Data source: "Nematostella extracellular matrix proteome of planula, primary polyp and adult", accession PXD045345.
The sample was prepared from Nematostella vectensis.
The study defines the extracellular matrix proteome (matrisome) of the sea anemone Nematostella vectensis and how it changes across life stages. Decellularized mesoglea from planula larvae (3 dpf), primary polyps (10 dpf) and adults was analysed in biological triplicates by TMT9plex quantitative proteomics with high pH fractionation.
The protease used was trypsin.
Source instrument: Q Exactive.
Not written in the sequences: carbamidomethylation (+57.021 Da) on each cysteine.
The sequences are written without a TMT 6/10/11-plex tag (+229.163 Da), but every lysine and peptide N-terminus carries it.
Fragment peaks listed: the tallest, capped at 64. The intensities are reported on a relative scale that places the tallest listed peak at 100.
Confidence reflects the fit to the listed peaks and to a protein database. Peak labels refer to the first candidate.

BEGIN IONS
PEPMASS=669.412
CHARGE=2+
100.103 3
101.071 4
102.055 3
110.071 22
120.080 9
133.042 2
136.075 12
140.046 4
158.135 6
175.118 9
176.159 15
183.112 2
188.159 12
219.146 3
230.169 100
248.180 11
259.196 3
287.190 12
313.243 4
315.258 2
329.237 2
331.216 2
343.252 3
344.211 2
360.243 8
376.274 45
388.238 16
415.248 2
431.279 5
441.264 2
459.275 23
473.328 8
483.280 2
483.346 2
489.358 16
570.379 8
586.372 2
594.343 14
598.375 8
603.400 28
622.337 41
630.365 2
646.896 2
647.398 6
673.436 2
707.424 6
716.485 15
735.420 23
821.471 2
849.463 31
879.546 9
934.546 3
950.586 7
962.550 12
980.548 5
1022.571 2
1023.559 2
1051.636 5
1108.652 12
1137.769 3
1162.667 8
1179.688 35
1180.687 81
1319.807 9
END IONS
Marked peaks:
136.075	imm Y
230.169	cleaved tag
259.196	a1
287.190	b1
360.243	a2
376.274	y1
388.238	b2
431.279	a3
441.264	b3-H2O
459.275	b3
489.358	y2
586.372	y3-NH3
594.343	a4
603.400	y3
622.337	b4
707.424	a5
716.485	y4
735.420	b5
821.471	a6
849.463	b6
879.546	y5
934.546	a7
950.586	y6
962.550	b7
1051.636	y7
Shortlist:
#1 GTAYINLK (confidence 0.99)
Modified residues: only the fixed ones; Molecular formula: C56[13C]8H106N12[15N]2O16; Theoretical neutral mass: 1336.8120 Da; Matched intensity: 58%; Cleavages seen: 7 of 7; From protein: Uncharacterized protein (NEMVEDRAFT_v1g241828, A7RZS8); Measured neutral mass: 1336.809 Da